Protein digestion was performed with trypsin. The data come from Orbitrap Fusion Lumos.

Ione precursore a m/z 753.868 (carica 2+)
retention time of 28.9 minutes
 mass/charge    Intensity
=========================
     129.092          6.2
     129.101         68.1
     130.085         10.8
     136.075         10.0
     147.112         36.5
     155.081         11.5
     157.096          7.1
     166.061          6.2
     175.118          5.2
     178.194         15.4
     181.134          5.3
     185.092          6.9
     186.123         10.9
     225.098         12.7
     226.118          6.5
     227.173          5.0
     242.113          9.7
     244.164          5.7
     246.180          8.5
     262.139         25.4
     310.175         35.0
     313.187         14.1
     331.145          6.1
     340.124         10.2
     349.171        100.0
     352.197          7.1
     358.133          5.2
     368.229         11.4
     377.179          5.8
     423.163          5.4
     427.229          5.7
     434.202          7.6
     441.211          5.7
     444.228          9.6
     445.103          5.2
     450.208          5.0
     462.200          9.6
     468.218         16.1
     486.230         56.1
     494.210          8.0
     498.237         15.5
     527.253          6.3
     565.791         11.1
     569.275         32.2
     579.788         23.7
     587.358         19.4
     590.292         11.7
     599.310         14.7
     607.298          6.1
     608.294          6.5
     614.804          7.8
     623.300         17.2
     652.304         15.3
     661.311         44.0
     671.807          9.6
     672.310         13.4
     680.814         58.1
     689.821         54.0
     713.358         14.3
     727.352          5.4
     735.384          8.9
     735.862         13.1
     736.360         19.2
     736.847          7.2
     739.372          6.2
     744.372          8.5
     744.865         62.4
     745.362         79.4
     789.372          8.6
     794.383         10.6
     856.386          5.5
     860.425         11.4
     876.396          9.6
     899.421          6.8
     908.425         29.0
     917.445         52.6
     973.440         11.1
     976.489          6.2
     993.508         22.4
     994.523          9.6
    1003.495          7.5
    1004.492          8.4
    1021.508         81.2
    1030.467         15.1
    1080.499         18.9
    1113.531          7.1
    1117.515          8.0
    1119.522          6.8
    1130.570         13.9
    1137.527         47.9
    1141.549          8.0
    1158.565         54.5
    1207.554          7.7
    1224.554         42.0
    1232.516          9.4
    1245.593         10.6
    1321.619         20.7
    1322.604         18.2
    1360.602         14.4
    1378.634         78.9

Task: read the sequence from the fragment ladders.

From precursor m/z 753.868 and charge 2+, the neutral mass comes to 1505.721 Da.

y series, C-terminal residue first, counted from water plus a proton (19.018):
y1 147.112: +128.094 = K
y2 262.139: +115.027 = D
y3 349.171: +87.032 = S
y4 486.230: +137.059 = H
y5 599.310: +113.080 = L/I
y6 713.358: +114.048 = N
y7 860.425: +147.067 = F
y8 917.445: +57.020 = G
y9 1080.499: +163.054 = Y
y10 1137.527: +57.028 = G
y11 1224.554: +87.027 = S
y12 1321.619: +97.065 = P
y13 1378.634: +57.015 = G
Difference between MH+ and the last y ion: 128.09 = K

b series from the N-terminal end, starting value H+ (1.007):
b2 186.123: +185.116 = a gap, perhaps G + K
b? 427.229: +241.106 = a gap that this step does not resolve
b? 590.292: +163.063 = Y
b? 794.383: +204.091 = a gap, perhaps F + G
b? 908.425: +114.042 = N
b? 1021.508: +113.083 = L/I
b? 1158.565: +137.057 = H
b? 1245.593: +87.028 = S
Remainder from the last b ion to MH+ minus water: 243.13 = a gap, perhaps D + K, or R + S

Result: KGPSGYGFNLHSDK, 1505.726 Da (calculated). The mass differences alone cannot distinguish L from I.

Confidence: confident
Peak assignments: 349.17 (y(3)), 1021.51 (b(10)), 745.36 (parent-NH3++), 1378.63 (y(13)), 129.10 (y(1)-H2O), 744.87 (parent-H2O++), 680.81 (b(13)++), 486.23 (y(4)), 1158.57 (b(11)), 689.82 (y(13)++), 917.45 (y(8)), 1137.53 (y(10)), 661.31 (y(12)++), 1224.55 (y(11)), 147.11 (y(1)), 569.28 (y(10)++), 908.43 (b(9)), 262.14 (y(2)), 579.79 (b(11)++), 993.51 (a(10)), 1321.62 (y(12)), 1080.50 (y(9)), 623.30 (b(12)++), 468.22 (y(4)-H2O), 652.30 (y(12)-H2O++), 599.31 (y(5)), 713.36 (y(6)), 1130.57 (a(11)), 672.31 (b(13)-NH3++), 225.10 (int(HS)), 590.29 (b(6)), 155.08 (int(GP)), 860.43 (y(7)), 186.12 (b(2)), 130.09 (y(1)-NH3), 794.38 (b(8)), 1245.59 (b(12)), 340.12 (int(HSD)), 136.08 (Imm-Y), 242.11 (int(GPS)), 671.81 (b(13)-H2O++), 462.20 (int(PSGYG)), 1004.49 (b(10)-NH3), 1141.55 (b(11)-NH3), 1003.50 (b(10)-H2O), 352.20 (b(4)-H2O), 157.10 (int(PS-CO)), 185.09 (int(PS)), 1119.52 (y(10)-H2O), 427.23 (b(5))